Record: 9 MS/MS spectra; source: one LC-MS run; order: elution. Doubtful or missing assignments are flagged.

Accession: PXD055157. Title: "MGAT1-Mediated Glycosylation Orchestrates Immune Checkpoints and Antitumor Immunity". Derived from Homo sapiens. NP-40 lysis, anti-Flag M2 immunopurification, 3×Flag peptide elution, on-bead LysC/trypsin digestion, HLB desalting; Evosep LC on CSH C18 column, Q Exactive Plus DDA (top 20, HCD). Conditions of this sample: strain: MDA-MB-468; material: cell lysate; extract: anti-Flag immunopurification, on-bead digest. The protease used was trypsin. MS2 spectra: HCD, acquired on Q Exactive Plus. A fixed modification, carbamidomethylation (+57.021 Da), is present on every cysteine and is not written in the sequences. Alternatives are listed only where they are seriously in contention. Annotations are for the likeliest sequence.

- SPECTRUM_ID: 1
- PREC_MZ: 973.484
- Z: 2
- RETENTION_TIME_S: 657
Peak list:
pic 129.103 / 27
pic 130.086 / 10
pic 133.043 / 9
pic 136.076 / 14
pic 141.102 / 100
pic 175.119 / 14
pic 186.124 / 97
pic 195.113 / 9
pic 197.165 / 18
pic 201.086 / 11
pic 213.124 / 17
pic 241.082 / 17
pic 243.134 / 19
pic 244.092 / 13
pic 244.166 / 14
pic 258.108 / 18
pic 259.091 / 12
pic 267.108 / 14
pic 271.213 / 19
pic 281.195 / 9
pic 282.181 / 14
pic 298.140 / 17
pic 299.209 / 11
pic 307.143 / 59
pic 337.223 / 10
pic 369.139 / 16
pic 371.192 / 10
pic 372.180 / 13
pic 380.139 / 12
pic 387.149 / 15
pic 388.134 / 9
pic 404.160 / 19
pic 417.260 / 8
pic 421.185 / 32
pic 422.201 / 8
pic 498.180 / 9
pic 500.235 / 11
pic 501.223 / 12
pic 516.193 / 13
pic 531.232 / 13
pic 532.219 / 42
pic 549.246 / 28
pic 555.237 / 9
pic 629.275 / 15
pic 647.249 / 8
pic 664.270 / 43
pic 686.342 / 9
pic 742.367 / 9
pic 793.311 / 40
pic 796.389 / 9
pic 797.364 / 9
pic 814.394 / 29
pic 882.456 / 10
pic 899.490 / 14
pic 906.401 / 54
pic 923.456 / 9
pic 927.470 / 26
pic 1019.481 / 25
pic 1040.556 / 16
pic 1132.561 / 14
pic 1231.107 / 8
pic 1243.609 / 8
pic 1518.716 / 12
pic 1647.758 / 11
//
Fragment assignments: [(175.119, "y(1) +R"), (906.401, "y(6)"), (1019.481, "y(7) +L"), (201.086, "b(2) +EA"), (686.342, "b(6)"), (927.470, "b(9) +LGA"), (1040.556, "b(10) +L"), (1243.609, "y(10)-NH3"), (133.043, "imm(C(cam))")]
Top candidate: EAVEKELGALQQCWER
ID confidence: 0.90

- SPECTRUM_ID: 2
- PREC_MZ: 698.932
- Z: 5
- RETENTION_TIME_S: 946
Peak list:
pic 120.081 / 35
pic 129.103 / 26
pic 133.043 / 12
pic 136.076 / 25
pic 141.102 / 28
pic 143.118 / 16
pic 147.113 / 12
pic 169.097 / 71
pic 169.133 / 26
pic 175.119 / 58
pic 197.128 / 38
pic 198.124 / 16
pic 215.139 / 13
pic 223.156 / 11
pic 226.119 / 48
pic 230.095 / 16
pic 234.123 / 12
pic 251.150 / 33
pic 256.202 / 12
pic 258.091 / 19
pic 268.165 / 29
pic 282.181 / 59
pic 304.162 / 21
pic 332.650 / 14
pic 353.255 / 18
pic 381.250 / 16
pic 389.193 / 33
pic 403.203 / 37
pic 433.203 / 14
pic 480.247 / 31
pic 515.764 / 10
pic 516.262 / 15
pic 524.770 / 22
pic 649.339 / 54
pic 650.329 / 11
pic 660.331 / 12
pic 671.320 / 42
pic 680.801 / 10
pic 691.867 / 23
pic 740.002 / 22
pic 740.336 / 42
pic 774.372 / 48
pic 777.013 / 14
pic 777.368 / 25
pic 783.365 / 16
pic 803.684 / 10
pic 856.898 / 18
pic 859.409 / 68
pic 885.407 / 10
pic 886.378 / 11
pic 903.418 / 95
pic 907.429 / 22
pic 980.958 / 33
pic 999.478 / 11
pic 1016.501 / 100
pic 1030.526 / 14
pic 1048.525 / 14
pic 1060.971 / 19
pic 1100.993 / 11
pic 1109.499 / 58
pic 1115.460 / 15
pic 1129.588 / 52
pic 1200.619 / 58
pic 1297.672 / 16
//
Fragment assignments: [(175.119, "y(1) +R"), (403.203, "y(3) +NN"), (859.409, "y(7)"), (671.320, "y(11)²⁺"), (783.365, "y(13)²⁺ +SH"), (856.898, "y(14)²⁺ +F"), (907.429, "y(15)²⁺ +T"), (980.958, "y(16)²⁺ +F"), (1060.971, "y(17)²⁺ +C"), (1109.499, "y(18)²⁺ +P"), (740.002, "y(18)³⁺"), (251.150, "b(2) +LH"), (389.193, "b(6)²⁺"), (1048.525, "b(9) +LSA"), (524.770, "b(9)²⁺"), (1100.993, "y(18)-NH3²⁺"), (480.247, "b(8)-H2O²⁺"), (1030.526, "b(9)-H2O"), (515.764, "b(9)-H2O²⁺"), (516.262, "b(9)-NH3²⁺"), (223.156, "a(2)"), (120.081, "imm(F)"), (133.043, "imm(C(cam))"), (740.336, "y(18)³⁺ 13C")]
Top candidate: LHNFHQLSAPQPCFTFSHPNRDPMIDNNR
ID confidence: 0.90
Probable second peptide in the scan: VPALLENQVEER, 2+, precursor 698.88. Ions: b(2) 197.128, b(3) 268.165, y(2) 304.162, b(4) 381.250, y(3) 433.203, y(5) 660.331, y(6) 774.372, y(7) 903.418, y(8) 1016.501, y(9) 1129.588, y(10) 1200.619, y(11) 1297.672

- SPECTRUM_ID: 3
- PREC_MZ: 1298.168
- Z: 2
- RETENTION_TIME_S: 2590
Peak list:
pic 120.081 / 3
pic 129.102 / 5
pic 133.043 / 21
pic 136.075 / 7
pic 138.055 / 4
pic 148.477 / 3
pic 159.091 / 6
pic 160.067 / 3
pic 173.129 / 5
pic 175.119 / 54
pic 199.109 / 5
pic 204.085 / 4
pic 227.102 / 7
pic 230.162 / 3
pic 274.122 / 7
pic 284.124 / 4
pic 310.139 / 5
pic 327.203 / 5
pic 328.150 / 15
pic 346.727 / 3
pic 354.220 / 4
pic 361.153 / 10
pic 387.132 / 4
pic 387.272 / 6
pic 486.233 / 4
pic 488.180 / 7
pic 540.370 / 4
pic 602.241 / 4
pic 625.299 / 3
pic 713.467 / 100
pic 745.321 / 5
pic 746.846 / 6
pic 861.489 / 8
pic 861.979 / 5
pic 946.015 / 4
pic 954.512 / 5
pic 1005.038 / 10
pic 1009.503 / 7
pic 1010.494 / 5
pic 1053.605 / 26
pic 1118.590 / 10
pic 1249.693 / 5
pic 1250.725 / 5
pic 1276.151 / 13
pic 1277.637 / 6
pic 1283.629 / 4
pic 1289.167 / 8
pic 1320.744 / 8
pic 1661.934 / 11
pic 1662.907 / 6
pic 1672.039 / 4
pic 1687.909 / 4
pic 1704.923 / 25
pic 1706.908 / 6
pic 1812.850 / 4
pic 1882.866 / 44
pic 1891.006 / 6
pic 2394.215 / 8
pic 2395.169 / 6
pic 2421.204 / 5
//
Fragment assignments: [(175.119, "y(1) +R"), (387.272, "y(3) +LV"), (713.467, "y(7)"), (1053.605, "y(10) +PQD"), (954.512, "y(17)²⁺"), (1005.038, "y(18)²⁺ +T"), (2395.169, "y(21) +CPE"), (361.153, "b(3) +SLC"), (1882.866, "b(16)"), (2421.204, "b(22)"), (1249.693, "y(12)-NH3"), (1320.744, "y(13)-NH3"), (1704.923, "y(16)-NH3"), (1891.006, "y(17)-NH3"), (946.015, "y(17)-NH3²⁺"), (173.129, "a(2)"), (1289.167, "p-H2O²⁺"), (199.109, "int PT"), (227.102, "int PE"), (274.122, "int LC"), (310.139, "int PET-H2O"), (327.203, "int GVAV"), (328.150, "int PET"), (387.132, "int CPE"), (486.233, "int TWPT"), (488.180, "int CPET"), (133.043, "imm(C(cam))"), (159.091, "imm(W)")]
Top candidate: SLCPETWPTWAGRPQDGVAVLVR
ID confidence: 0.90

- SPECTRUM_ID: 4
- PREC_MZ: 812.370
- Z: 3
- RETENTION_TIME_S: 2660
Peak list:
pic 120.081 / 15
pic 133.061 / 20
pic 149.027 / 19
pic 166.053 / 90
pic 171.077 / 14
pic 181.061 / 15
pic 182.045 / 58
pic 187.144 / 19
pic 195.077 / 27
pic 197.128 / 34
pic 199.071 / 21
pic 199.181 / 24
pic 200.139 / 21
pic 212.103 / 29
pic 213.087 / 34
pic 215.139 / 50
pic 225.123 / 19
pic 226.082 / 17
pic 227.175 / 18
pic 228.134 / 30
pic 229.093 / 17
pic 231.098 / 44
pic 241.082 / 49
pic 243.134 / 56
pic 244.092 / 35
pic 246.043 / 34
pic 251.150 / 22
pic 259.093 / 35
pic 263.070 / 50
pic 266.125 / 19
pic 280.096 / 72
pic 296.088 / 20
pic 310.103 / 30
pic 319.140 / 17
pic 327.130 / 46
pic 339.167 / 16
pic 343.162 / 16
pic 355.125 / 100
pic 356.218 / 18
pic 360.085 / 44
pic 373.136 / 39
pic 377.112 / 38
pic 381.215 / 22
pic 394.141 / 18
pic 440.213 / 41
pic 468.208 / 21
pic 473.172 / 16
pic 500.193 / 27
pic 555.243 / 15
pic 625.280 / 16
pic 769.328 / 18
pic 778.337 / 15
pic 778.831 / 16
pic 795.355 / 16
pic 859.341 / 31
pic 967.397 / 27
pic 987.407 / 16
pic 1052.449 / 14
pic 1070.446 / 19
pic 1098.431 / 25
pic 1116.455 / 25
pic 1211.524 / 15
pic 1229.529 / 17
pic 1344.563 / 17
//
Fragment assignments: [(166.053, "y(1) +M[Oxidation]"), (280.096, "y(2) +N"), (394.141, "y(3) +N"), (259.093, "b(2) +EE"), (373.136, "b(3) +N"), (1116.455, "b(9)"), (1229.529, "b(10) +L"), (1344.563, "b(11) +D"), (263.070, "y(2)-NH3"), (377.112, "y(3)-NH3"), (241.082, "b(2)-H2O"), (355.125, "b(3)-H2O"), (468.208, "b(4)-H2O"), (555.243, "b(5)-H2O"), (967.397, "b(8)-H2O"), (1052.449, "b(9)-CH4SO"), (1098.431, "b(9)-H2O"), (1211.524, "b(10)-H2O"), (778.337, "b(13)-H2O²⁺"), (231.098, "a(2)"), (356.218, "int LLE"), (500.193, "int SM[Oxidation]HQ")]
Top candidate: EENLSM[Oxidation]HQMLDQTLLELNNM[Oxidation]
ID confidence: 0.70
Other possibilities: EENLSMHQM[Oxidation]LDQTLLELNNM[Oxidation] [0.15]
Localization is not certain.

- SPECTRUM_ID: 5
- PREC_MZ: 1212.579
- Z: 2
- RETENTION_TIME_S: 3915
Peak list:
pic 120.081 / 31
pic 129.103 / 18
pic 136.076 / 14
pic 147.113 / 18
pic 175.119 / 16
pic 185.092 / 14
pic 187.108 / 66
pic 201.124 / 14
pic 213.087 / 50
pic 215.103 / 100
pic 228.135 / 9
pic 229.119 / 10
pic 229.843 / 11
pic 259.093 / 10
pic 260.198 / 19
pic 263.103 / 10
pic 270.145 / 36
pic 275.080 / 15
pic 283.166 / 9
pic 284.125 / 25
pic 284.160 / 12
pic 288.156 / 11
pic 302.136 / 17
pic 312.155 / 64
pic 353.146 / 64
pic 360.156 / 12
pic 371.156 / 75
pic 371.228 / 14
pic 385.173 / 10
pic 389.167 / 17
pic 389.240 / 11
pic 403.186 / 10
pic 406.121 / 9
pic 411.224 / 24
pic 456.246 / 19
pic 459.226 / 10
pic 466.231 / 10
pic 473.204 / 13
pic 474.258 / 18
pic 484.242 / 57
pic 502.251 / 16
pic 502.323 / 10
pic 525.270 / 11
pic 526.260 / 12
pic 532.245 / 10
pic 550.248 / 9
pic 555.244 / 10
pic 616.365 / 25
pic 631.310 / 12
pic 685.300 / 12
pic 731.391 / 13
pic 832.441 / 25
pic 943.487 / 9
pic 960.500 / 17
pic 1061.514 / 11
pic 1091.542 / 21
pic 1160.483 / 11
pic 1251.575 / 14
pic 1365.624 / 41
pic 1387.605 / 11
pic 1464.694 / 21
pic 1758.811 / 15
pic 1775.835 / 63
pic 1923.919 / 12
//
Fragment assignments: [(147.113, "y(1) +K"), (260.198, "y(2) +L"), (389.240, "y(3) +E"), (502.323, "y(4) +L"), (616.365, "y(5) +N"), (731.391, "y(6) +D"), (832.441, "y(7) +T"), (960.500, "y(8) +Q"), (1091.542, "y(9) +M"), (1251.575, "y(10) +C"), (1365.624, "y(11) +N"), (1464.694, "y(12) +V"), (1775.835, "y(15) +PDV"), (215.103, "b(2) +DV"), (302.136, "b(3) +S"), (389.167, "b(4) +S"), (502.251, "b(5) +L"), (129.103, "y(1)-H2O"), (371.228, "y(3)-H2O"), (1758.811, "y(15)-NH3"), (284.125, "b(3)-H2O"), (371.156, "b(4)-H2O"), (484.242, "b(5)-H2O"), (631.310, "b(6)-H2O"), (187.108, "a(2)"), (474.258, "a(5)"), (185.092, "int PD-CO"), (201.124, "int SL"), (213.087, "int PD"), (228.135, "int NL"), (270.145, "int SSL-H2O"), (275.080, "int NC"), (288.156, "int SSL"), (312.155, "int PDV"), (360.156, "int FPD"), (406.121, "int NCM"), (411.224, "int PDVV"), (459.226, "int FPDV"), (525.270, "int PDVVN"), (685.300, "int PDVVNC"), (120.081, "imm(F)")]
Top candidate: DVSSLFPDVVNCMQTDNLELK
ID confidence: 0.99

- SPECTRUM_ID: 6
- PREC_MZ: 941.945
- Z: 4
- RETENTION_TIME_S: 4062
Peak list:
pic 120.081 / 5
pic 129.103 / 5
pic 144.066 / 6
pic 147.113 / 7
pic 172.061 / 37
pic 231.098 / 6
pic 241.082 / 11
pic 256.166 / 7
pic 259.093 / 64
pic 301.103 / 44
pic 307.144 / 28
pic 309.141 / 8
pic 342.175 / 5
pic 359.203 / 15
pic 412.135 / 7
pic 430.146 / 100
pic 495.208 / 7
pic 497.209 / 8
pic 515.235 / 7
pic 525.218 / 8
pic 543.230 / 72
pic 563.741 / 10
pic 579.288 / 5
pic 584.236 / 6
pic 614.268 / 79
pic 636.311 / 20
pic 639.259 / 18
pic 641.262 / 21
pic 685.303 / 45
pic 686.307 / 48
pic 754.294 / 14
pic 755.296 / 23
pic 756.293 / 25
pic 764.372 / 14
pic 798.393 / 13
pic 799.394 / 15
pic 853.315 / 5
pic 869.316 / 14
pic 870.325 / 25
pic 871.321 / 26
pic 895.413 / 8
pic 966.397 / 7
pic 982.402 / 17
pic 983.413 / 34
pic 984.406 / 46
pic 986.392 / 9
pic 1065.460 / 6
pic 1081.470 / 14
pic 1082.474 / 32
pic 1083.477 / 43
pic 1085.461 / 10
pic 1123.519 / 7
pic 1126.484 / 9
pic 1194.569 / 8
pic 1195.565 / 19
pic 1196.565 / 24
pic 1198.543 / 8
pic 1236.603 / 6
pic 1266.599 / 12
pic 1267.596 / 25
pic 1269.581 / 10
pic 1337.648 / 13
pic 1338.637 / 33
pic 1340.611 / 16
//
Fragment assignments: [(359.203, "y(3) +PSR"), (579.288, "y(5) +GY"), (636.311, "y(6) +G"), (764.372, "y(7) +Q"), (895.413, "y(8) +M"), (1123.519, "y(10) +DL"), (1236.603, "y(11) +L"), (1126.484, "b(10)"), (563.741, "b(10)²⁺"), (342.175, "y(3)-NH3"), (1198.543, "y(22)-NH3²⁺"), (120.081, "imm(F)")]
Top candidate: MTSHHFEGAQILSQLQCSGMVSVLDLMQGGYPSR
ID confidence: 0.60
Other possibilities: something else [0.40]

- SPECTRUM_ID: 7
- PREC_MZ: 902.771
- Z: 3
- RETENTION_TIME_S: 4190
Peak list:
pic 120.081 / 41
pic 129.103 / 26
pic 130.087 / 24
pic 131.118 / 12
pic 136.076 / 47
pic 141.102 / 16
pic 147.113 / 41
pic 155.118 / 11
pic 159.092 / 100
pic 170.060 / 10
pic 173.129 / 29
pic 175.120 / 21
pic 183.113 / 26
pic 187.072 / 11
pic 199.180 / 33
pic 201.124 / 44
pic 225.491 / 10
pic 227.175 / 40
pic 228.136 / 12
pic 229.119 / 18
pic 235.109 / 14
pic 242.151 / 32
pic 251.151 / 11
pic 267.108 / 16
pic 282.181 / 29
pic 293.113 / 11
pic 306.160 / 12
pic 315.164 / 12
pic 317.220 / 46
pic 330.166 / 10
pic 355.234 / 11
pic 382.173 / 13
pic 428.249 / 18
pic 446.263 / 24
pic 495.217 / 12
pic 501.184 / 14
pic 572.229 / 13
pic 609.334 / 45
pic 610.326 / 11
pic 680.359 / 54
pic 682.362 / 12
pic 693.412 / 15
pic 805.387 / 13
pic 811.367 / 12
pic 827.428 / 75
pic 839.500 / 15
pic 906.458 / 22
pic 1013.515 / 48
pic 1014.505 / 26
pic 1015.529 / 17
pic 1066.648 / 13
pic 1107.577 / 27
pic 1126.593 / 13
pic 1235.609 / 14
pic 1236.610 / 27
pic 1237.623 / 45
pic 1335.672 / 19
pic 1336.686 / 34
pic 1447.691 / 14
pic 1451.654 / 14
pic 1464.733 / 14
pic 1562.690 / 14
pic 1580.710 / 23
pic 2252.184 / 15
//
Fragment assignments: [(147.113, "y(1) +K"), (317.220, "y(3) +GL"), (446.263, "y(4) +E"), (609.334, "y(5) +Y"), (680.359, "y(6) +A"), (827.428, "y(7) +F"), (1013.515, "y(8) +W"), (1126.593, "y(9) +L"), (201.124, "b(2) +LS"), (1451.654, "b(13)"), (1580.710, "b(14) +E"), (129.103, "y(1)-H2O"), (130.087, "y(1)-NH3"), (428.249, "y(4)-H2O"), (1237.623, "y(10)-H2O"), (183.113, "b(2)-H2O"), (282.181, "b(3)-H2O"), (1562.690, "b(14)-H2O"), (173.129, "a(2)"), (187.072, "int GE"), (228.136, "int LN"), (229.119, "int VE"), (235.109, "int AY"), (251.151, "int HL"), (267.108, "int EH"), (293.113, "int YE"), (495.217, "int DLEH"), (120.081, "imm(F)"), (136.076, "imm(Y)"), (159.092, "imm(W)")]
Top candidate: LSVEDLEHLNEDGELWFAYEGLK
ID confidence: 0.90

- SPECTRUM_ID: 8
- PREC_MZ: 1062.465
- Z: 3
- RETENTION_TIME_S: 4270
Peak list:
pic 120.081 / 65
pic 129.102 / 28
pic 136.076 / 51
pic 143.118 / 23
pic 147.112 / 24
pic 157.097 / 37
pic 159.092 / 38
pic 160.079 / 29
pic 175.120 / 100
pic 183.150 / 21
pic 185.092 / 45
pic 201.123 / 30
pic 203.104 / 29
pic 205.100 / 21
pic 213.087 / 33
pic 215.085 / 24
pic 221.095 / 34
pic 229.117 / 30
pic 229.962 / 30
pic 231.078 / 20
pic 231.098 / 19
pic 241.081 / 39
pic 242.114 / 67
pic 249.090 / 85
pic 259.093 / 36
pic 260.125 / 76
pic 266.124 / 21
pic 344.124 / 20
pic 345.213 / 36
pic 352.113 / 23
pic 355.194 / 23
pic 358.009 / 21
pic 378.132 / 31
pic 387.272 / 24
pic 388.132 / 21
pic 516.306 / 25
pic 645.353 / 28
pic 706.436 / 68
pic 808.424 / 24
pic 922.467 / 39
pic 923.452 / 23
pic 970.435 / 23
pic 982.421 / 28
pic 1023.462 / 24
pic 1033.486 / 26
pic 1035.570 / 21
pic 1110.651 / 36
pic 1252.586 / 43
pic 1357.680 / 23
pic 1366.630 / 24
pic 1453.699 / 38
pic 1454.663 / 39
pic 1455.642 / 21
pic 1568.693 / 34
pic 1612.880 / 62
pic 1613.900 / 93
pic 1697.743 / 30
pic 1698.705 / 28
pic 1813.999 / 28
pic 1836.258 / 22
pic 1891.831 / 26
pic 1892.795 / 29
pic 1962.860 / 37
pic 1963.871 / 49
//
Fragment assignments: [(175.120, "y(1) +R"), (387.272, "y(3) +LV"), (516.306, "y(4) +E"), (645.353, "y(5) +E"), (808.424, "y(6) +Y"), (922.467, "y(7) +N"), (1252.586, "y(10) +GCI"), (1366.630, "y(11) +N"), (1453.699, "y(12) +S"), (1568.693, "y(13) +D"), (1697.743, "y(14) +E"), (1891.831, "y(16) +GH"), (1962.860, "y(17) +A"), (249.090, "b(2) +M[Oxidation]T"), (378.132, "b(3) +E"), (185.092, "b(2)-CH4SO"), (231.078, "b(2)-H2O"), (221.095, "a(2)"), (266.124, "int AGH"), (388.132, "int EEE"), (136.076, "imm(Y)"), (1963.871, "y(17) 13C")]
Top candidate: M[Oxidation]TEEEVEM[Oxidation]LVAGHEDSNGCINYEELVR
ID confidence: 0.99

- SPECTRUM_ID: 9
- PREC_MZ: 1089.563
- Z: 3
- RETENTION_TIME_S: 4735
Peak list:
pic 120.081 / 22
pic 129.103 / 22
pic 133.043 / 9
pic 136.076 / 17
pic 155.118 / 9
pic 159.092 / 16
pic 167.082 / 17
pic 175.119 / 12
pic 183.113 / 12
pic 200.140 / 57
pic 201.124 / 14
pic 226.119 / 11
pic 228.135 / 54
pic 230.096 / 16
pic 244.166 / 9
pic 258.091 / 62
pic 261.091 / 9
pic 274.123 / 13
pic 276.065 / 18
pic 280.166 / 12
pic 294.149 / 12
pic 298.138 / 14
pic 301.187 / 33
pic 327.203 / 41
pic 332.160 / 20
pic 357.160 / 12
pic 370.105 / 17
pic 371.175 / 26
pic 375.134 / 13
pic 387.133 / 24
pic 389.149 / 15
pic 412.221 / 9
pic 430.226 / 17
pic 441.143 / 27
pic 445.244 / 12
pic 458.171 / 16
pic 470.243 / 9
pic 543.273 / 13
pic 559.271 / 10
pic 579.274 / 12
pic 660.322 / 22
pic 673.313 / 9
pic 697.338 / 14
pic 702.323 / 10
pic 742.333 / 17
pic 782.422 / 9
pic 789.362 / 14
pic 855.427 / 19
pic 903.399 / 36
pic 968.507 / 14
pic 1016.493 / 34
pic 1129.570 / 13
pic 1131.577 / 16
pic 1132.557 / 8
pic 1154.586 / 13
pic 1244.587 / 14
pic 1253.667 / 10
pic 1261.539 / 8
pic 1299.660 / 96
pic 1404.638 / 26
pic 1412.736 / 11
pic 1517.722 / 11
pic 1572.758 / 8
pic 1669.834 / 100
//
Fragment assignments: [(175.119, "y(1) +R"), (579.274, "y(4) +MCI"), (742.333, "y(5) +Y"), (855.427, "y(6) +L"), (968.507, "y(7) +I"), (1131.577, "y(8) +Y"), (1299.660, "y(10) +PA"), (1412.736, "y(11) +L"), (1572.758, "y(12) +C"), (1669.834, "y(13) +P"), (1129.570, "y(19)²⁺"), (228.135, "b(2) +NL"), (327.203, "b(3) +V"), (543.273, "b(5) +TD"), (430.226, "y(3)-H2O"), (200.140, "a(2)"), (332.160, "int PAY"), (357.160, "int PQM"), (371.175, "int PCL"), (445.244, "int LPAY"), (470.243, "int PQML"), (133.043, "imm(C(cam))"), (136.076, "imm(Y)")]
Top candidate: NLVTDLKPQMLSGTVPCLPAYILYMCIR
ID confidence: 0.99